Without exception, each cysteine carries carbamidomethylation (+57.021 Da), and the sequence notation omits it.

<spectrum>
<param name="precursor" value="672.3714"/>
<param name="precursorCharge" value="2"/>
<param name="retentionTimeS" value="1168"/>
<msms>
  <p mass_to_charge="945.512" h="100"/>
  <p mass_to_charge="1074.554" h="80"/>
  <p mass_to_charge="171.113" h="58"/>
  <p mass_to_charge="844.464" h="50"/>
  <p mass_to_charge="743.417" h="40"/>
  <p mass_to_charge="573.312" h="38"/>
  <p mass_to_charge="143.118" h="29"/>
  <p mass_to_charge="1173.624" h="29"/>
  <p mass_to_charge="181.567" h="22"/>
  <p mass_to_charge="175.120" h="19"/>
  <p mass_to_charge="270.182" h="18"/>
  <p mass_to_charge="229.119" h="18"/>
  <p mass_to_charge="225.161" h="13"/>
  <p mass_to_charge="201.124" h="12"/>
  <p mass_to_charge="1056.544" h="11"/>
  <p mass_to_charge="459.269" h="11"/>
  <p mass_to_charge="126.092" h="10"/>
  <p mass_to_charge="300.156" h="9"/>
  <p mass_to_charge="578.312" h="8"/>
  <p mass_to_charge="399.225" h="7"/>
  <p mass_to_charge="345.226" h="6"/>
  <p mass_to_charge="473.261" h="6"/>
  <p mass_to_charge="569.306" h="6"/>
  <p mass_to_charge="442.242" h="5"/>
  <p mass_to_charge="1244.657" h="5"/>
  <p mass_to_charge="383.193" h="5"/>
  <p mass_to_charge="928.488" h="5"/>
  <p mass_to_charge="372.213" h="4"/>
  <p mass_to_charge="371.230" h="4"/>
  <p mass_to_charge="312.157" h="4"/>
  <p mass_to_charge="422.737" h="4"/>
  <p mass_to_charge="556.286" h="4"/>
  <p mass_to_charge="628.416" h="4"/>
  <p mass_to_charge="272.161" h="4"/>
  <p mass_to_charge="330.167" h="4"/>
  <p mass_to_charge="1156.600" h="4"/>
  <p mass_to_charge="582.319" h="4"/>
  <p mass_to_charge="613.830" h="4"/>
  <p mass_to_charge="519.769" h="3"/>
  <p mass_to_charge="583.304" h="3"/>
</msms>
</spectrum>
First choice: VAVETTK[Acetyl]NNK[Acetyl]R
ID confidence: good, 90%
PTMs: acetylation on K7 and acetylation on K10 | Chemical formula: C56H98N18O20 | Precursor error: +5.8 ppm | Share of listed intensity explained: 92% | Bonds covered: 10 of 10 | Source protein: Dehydrodolichyl diphosphate synthase complex subunit RER2 (RER2, P35196) | Residues: 143-153 | Measured neutral mass: 1342.728 Da
Assigned peaks: Imm-K(ac)-NH3 126.09; a2 143.12; b2 171.11; y1 175.12; internal-VE-CO 201.12; internal-VE 229.12; b3 270.18; internal-TK[Acetyl] 272.16; internal-AVE 300.16; internal-VET-H2O 312.16; internal-VET 330.17; y2 345.23; a4 371.23; y5++ 372.21; b4 399.23; y6++ 422.74; y3-NH3 442.24; y3 459.27; y7++ 473.26; y4-NH3 556.29; internal-K[Acetyl]NNK[Acetyl] 569.31; y4 573.31; y9-H2O++ 578.31; b6-H2O 583.30; y10-H2O++ 613.83; y5 743.42; y6 844.46; y7-NH3 928.49; y7 945.51; y8-H2O 1056.54; y8 1074.55; y9-NH3 1156.60; y9 1173.62; y10 1244.66

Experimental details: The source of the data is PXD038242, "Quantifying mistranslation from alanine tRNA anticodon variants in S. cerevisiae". Sample origin: Saccharomyces cerevisiae. Recorded for this sample: material: cells; medium: medium lacking leucine and uracil. Digestion was done with trypsin. Mass spectrometer Orbitrap Eclipse, fragmentation HCD.